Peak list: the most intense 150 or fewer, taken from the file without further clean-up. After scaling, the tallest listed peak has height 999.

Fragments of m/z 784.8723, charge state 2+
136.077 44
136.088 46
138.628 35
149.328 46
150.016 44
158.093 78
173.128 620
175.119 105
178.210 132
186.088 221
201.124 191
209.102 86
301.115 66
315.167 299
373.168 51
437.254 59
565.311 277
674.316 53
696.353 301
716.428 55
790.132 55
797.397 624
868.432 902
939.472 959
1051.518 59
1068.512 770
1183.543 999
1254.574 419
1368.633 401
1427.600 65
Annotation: 175.12 is y1 +R; 437.25 is y3 +VY; 565.31 is y5 +GA; 696.35 is y6 +M; 797.40 is y7 +T; 868.43 is y8 +A; 939.47 is y9 +A; 1068.51 is y10 +E; 1183.54 is y11 +D; 1254.57 is y12 +A; 1368.63 is y13 +N; 201.12 is b2 +SI; 315.17 is b3 +N; 158.09 is y1-NH3; 173.13 is a2; 186.09 is int. NA; 301.12 is int. NAD; 136.08 is imm(Y)
Candidate: SINADEAATMGAVYR (99%)
Mods: none | Elemental formula: C65H105N19O24S | Theoretical neutral mass: 1567.7301 Da | Mass error: -0.0 ppm | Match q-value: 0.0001 | Order not shown by the fragments: S1-I2, G11-A12, V13-Y14

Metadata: Species listed for the study: Spodoptera frugiperda and Trichoplusia ni. The sample: strain: High Five; material: cells; extract: tryptic peptides, high pH reversed-phase prefractionated; method: MaxQuant Andromeda peak list, HCD FTMS. Enzymatic digestion was performed using trypsin. These are deconvoluted peaks, so an ion of higher charge, the precursor included, can appear at its 1+ m/z.